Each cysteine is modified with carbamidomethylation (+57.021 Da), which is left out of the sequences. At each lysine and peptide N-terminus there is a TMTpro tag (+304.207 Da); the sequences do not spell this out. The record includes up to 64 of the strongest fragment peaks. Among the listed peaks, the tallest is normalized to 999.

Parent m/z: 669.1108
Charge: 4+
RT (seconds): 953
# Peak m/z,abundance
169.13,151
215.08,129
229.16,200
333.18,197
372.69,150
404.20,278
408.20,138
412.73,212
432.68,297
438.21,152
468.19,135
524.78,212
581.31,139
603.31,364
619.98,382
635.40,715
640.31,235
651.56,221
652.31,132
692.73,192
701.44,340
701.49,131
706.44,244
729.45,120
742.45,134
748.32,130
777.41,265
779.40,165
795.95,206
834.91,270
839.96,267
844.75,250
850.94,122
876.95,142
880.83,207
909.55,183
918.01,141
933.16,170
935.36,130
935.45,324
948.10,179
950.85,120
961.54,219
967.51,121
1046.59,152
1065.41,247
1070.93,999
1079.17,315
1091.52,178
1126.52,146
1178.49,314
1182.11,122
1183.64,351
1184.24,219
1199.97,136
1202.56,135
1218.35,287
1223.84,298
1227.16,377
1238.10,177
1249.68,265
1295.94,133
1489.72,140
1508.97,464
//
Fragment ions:
y3: 635.40
y4: 706.44
b6: 935.45
Proposed peptides:
1. DSWNAGIMTVMSALSVAPSK | low
Observed mass: 2672.414 Da

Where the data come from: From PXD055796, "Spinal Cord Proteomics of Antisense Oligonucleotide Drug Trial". The sample material stems from Homo sapiens. Experimental condition: run type: fraction series; material: spinal cord tissue; extract: high-pH reversed-phase peptide fraction; fraction: 49. Proteolysis: trypsin. Instrument = Orbitrap Astral; fragmentation = HCD.